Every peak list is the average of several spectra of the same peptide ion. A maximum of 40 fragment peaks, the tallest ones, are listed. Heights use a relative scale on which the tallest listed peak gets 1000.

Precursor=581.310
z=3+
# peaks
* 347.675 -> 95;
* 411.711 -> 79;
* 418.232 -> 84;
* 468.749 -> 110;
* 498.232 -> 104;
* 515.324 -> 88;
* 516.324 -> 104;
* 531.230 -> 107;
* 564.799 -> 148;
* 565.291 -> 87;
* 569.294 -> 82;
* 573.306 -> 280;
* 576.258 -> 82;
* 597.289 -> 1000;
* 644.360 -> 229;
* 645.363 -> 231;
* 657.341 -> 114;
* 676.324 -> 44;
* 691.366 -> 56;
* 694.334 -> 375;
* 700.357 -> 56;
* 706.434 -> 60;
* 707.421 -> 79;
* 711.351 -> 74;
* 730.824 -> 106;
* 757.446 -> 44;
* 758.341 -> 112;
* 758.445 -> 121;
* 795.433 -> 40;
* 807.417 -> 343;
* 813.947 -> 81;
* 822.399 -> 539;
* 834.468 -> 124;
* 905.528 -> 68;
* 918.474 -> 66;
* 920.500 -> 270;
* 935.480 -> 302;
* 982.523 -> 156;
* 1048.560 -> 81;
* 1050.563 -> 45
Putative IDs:
* RPDEVPQLLESMLSK (prob. 99%)
Modified residues: none | Calculated monoisotopic mass: 1740.9080 Da | Bonds covered: 6 of 14
Ion assignments:
m/z 597.289: b5
m/z 822.399: b7
m/z 694.334: b6
m/z 807.417: y7
m/z 935.480: b8
m/z 573.306: y10++
m/z 920.500: y8
m/z 564.799: y10-NH3++
m/z 347.675: b6++
m/z 565.291: y5
m/z 569.294: a5
m/z 1048.560: b9
m/z 676.324: b6-H2O

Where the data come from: The sample originates from Zea mays. The peptide ions were fragmented by CID.